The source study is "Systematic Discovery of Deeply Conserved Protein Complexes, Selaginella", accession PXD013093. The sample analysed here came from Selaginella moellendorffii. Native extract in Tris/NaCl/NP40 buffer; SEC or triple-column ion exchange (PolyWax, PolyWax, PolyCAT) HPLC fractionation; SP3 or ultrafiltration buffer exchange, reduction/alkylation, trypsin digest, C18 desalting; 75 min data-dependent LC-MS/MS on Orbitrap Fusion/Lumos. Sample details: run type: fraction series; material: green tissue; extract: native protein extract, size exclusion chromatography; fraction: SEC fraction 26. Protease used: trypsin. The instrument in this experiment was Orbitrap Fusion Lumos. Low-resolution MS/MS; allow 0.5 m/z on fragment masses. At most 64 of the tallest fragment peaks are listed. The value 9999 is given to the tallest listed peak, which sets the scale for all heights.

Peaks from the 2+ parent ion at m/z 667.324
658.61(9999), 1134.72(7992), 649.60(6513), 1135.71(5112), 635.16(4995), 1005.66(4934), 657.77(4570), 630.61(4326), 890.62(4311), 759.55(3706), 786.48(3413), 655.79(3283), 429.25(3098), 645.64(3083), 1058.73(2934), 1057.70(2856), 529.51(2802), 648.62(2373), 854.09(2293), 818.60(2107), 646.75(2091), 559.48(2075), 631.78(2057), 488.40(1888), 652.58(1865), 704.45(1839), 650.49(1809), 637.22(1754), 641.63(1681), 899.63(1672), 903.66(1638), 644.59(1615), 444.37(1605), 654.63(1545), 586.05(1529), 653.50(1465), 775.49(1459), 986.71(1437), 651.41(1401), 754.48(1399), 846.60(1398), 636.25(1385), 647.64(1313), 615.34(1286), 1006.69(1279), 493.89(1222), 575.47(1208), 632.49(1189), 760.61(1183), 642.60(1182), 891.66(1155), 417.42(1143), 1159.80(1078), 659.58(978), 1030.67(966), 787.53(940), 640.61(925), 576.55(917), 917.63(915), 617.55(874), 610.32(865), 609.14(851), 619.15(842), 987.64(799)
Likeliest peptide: AKEDMEAAALER
How sure: almost certain
Modified residues: none
Theoretical neutral mass: 1332.6344 Da
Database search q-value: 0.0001
Residues whose order the peaks leave open: A1-K2
Annotation: 417.42 y3 +LER | 488.40 y4 +A | 559.48 y5 +A | 630.61 y6 +A | 759.55 y7 +E | 890.62 y8 +M | 1005.66 y9 +D | 1134.72 y10 +E | 444.37 b4 | 575.47 b5 +M | 704.45 b6 +E | 775.49 b7 +A | 846.60 b8 +A | 917.63 b9 +A | 1030.67 b10 +L | 1159.80 b11 +E | 899.63 b9-H2O | 658.61 prec-H2O 2+ | 631.78 y6 M+1 | 760.61 y7 M+1 | 891.66 y8 M+1 | 1006.69 y9 M+1 | 1135.71 y10 M+1